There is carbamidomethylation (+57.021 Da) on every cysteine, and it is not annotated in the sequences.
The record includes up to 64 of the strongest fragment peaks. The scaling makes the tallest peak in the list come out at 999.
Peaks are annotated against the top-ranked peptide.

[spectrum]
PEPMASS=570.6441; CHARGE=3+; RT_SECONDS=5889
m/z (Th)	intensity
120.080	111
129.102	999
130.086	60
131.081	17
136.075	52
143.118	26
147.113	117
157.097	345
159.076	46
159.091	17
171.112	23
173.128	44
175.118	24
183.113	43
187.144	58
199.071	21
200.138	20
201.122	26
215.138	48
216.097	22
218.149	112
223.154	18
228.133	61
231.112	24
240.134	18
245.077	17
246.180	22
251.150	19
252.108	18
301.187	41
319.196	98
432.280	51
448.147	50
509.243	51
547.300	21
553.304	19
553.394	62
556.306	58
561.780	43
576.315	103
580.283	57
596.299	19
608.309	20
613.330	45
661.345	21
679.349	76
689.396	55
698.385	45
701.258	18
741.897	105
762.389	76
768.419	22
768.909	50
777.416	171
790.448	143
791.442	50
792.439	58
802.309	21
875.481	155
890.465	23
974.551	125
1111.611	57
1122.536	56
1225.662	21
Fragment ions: y1 +K 147.113 | y2 +A 218.149 | y3 +T 319.196 | y4 +L 432.280 | y5 +D 547.300 | y6 +N 661.345 | y7 +T 762.389 | y8 +L 875.481 | y9 +V 974.551 | y10 +H 1111.611 | y10++ 556.306 | y11 +N 1225.662 | y11++ 613.330 | y13++ +GL 698.385 | y14++ +S 741.897 | y15++ +A 777.416 | b2 +GV 157.097 | b3 +A 228.133 | y1-NH3 130.086 | y2-NH3 201.122 | y3-H2O 301.187 | y15-H2O++ 768.419 | y15-NH3++ 768.909 | a2 129.102 | a3 200.138 | int AS-CO 131.081 | int VA-CO 143.118 | int AS 159.076 | int VA 171.112 | int LT-CO 187.144 | int LT 215.138 | int TN 216.097 | int NH 252.108
Matches:
1. GVASGLNHVLTNDLTAK (confidence 99%)
Matched intensity: 70%; Bond coverage: 14 of 16; Protein match: Scinderin (Scin, Q60604); Precursor neutral mass: 1708.910 Da; Peptide ends: one end was not made by the enzyme

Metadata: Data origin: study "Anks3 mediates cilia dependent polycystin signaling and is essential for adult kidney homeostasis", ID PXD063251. The sample under study is from Mus musculus. Experimental condition: strain: Pkd1 flox/flox; Pax8rtTA; TetOCre; material: primary kidney cell culture; extract: anti-Anks3 immunoprecipitate, 75 kDa gel band. Peptides were produced with trypsin as the protease. Data acquired on Q Exactive Plus.